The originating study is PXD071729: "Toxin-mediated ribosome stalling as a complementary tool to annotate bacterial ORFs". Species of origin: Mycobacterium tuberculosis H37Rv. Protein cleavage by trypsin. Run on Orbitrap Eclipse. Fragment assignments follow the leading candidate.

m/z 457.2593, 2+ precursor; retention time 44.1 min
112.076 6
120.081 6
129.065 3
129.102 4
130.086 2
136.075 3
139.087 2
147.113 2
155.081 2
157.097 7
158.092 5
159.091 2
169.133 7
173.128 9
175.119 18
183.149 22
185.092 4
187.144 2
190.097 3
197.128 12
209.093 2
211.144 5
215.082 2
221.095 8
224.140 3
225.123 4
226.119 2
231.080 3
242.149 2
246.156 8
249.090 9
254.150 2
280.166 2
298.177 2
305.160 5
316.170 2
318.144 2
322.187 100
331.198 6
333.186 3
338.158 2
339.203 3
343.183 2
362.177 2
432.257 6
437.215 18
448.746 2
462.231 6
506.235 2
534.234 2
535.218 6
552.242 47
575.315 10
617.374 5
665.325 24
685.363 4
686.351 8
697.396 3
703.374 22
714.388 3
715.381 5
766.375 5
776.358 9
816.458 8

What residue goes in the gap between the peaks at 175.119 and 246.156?
The gap amounts to 71.037; the matching residue is alanine (A) at residue mass 71.037.

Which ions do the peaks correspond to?
175.119 -> y1 +R, 246.156 -> y2 +A, 462.231 -> y4 +SE, 575.315 -> y5 +L, 703.374 -> y6 +Q, 816.458 -> y7 +I, 211.144 -> b2 +PI, 339.203 -> b3 +Q, 158.092 -> y1-NH3, 685.363 -> y6-H2O, 686.351 -> y6-NH3, 343.183 -> y6-H2O²⁺, 183.149 -> a2, 448.746 -> prec-NH3²⁺

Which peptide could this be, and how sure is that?
PIQLSEAR
Certainty: 0.99

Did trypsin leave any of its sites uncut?
None present.